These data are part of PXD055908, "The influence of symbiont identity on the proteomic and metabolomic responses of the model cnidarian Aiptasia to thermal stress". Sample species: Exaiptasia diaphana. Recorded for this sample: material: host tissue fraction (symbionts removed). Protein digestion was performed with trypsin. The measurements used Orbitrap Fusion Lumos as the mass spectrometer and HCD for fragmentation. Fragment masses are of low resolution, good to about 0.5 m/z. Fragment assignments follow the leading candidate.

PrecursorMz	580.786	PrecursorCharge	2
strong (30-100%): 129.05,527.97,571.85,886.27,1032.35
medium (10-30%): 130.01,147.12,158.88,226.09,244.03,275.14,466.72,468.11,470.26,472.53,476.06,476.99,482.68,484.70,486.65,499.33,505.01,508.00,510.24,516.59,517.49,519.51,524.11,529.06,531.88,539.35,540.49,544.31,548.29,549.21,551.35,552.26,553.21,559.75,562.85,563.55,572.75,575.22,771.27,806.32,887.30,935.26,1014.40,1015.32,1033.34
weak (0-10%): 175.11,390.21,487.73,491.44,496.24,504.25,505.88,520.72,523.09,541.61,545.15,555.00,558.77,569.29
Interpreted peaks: y1 147.12; y2 275.14; y3 390.21; y6 806.32; y7 935.26; y7^2+ 468.11; y8 1032.35; b2 226.09; b4 470.26; b6 771.27; b7 886.27; b8 1014.40; y1-18 129.05; prec-18^2+ 571.85; b7 isotope 887.30; b8 isotope 1015.32; y8 isotope 1033.34
Proposed sequence: KPEDWDDKK 0.99
Bonds covered: 7 of 8 | Protein: Calreticulin (A0A913X949) | Species: Exaiptasia diaphana | Neutral mass: 1159.557 Da | Stretches of unproven order: W5-D6